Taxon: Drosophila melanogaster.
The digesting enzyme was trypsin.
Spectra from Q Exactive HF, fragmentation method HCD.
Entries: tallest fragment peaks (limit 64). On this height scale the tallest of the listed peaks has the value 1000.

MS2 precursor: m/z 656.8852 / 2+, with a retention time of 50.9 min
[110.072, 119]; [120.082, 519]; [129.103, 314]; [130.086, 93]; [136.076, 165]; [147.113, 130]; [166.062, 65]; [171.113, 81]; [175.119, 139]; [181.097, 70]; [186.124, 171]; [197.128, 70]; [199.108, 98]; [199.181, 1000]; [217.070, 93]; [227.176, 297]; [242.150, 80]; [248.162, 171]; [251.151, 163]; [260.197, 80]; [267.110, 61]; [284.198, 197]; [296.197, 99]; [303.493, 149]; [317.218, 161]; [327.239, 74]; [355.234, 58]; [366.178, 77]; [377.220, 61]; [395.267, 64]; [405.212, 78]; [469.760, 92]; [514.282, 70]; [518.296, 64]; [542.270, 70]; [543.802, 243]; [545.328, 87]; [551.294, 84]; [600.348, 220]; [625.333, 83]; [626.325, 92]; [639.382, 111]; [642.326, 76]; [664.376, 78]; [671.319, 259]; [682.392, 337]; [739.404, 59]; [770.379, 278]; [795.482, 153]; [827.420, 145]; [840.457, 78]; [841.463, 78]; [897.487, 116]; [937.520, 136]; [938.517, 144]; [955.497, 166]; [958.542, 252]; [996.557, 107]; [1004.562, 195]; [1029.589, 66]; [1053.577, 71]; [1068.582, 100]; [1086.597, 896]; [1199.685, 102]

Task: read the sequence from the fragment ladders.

The precursor at m/z 656.8852 with charge 2+ has a neutral mass of 1311.756 Da.

y series, read from the C-terminus, starting from water plus a proton (19.018):
y2 260.197: +241.179 = perhaps K + L/I (order unknown)
y3 317.218: +57.021 = G
y5 545.328: +228.110 = perhaps D + L/I, or E + V, or M + P (order unknown)
y6 682.392: +137.064 = H
y7 795.482: +113.090 = L/I
y8 958.542: +163.060 = Y
y9 1029.589: +71.047 = A
y10 1086.597: +57.008 = G
y11 1199.685: +113.088 = L/I
Mass difference, last y ion to MH+: 113.08 = L/I

b ladder, read from the N-terminal end, beginning with a proton (1.007):
b2 227.176: +226.169 = possibly L/I + L/I
b3 284.198: +57.022 = G
b4 355.234: +71.036 = A
b5 518.296: +163.062 = Y
b? 897.487: +379.191 = a gap that this step does not resolve
b? 996.557: +99.070 = V
b? 1053.577: +57.020 = G
Delta (MH+ - H2O - last b): 241.18 = perhaps K + L/I (order unknown)

Given the precursor mass, the b ion at 897.487 and the y ion at 545.328 break bonds that are 129.04 apart: E

These singly charged ions give only part of the sequence: LLGAYLHEVG[241.179 Da]. L = Leu or Ile.

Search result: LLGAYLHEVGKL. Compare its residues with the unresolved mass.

241.179 Da is KL, whose residues add up to 241.179.
Whole peptide: calculated 1311.755 Da, measured 1311.756.

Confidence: very strong
Assigned peaks: 110.07: H immonium; 136.08: Y immonium; 171.11: int LG; 186.12: int GK; 199.18: a2; 227.18: b2; 242.15: int LGA; 251.15: int LH; 260.20: y2; 267.11: int HE; 284.20: b3; 317.22: y3; 327.24: a4; 355.23: b4; 366.18: int HEV; 405.21: int LGAY; 518.30: b5; 543.80: y10^2+; 545.33: y5; 600.35: y11^2+; 664.38: y6-18; 682.39: y6; 795.48: y7; 897.49: b8; 958.54: y8; 996.56: b9; 1029.59: y9; 1053.58: b10; 1068.58: y10-18; 1086.60: y10; 1199.69: y11